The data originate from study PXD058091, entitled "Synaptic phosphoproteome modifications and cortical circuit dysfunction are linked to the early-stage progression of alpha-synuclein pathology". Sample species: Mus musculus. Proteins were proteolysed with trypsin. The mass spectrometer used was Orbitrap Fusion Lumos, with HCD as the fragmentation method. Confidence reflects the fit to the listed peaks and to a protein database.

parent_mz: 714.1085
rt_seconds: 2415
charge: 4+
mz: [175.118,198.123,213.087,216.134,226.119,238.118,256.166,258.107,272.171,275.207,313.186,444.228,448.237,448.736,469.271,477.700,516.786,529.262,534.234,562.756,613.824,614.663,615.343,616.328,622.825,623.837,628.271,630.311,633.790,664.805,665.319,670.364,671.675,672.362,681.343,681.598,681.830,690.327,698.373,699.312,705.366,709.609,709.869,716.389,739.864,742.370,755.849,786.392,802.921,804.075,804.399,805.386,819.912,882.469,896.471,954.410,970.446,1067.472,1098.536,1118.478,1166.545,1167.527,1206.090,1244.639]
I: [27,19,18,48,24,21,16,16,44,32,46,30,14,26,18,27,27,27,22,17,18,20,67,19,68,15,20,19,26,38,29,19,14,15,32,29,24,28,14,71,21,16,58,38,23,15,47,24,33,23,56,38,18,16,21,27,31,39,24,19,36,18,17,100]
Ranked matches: {"MPSKPGEDFEHAALVPDTSKTPQDKK": "highly likely, 90%"}
Mass error: +1.2 ppm
Intensity explained: 42%
Bonds covered: 11 of 25
Taxon: Mus musculus
Identified fragments: 256.166 int AAL; 275.207 y2; 313.186 int PSK; 444.228 b4; 516.786 y9^2; 529.262 int PDTSK; 613.824 y11-H2O^2; 615.343 y5; 622.825 y11^2; 628.271 b11^2; 630.311 int PDTSKT; 672.362 y12^2; 681.343 y25^4; 681.598 y25^4 isotope; 698.373 y6-H2O; 699.312 b13^2; 709.609 precursor-H2O^4; 716.389 y6; 755.849 b14^2; 805.386 b15^2; 1118.478 b10; 1244.639 y11